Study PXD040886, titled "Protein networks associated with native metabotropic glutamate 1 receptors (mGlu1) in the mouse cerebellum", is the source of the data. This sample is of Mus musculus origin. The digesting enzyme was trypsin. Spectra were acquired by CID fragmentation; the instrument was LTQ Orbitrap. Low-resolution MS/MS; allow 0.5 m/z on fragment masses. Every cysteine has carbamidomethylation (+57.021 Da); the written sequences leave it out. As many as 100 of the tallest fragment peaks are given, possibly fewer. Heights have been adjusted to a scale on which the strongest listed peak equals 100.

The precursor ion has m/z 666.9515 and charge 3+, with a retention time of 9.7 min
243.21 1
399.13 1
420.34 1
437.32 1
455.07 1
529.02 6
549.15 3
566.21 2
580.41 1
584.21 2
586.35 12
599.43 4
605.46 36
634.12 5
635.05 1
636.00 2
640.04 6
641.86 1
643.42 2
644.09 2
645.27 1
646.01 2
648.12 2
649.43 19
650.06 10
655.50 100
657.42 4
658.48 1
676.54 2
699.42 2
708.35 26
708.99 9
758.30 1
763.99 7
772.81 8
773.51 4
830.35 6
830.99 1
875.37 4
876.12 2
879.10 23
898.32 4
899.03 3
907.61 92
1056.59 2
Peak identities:
* 655.50 = y5
* 529.02 = y10^2
* 708.35 = y13^2 +PM(+15.99)D
* 772.81 = y14^2 +E
* 830.35 = y15^2 +D
* 879.10 = y16^2 +P
* 907.61 = y17^2 +G
* 605.46 = y17^3
* 584.21 = b6
* 763.99 = y14-18^2
* 898.32 = y17-18^2
* 586.35 = y11^2 or y16^3
Matches:
1. GQGPDEPM(+15.99)DGASGENEHKK | high
Elemental formula: C79H123N25O34S; Calculated monoisotopic mass: 1997.8385 Da; Mass error: -2.9 ppm; Bond coverage: 7 of 18; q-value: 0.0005; Protein: Inositol 1,4,5-trisphosphate-gated calcium channel ITPR1 (Itpr1, P11881); Species: Mus musculus; Neutral mass: 1997.833 Da; Order not fixed by the main ion series: G1-Q2, P7-D9, G10-E14, N15-K19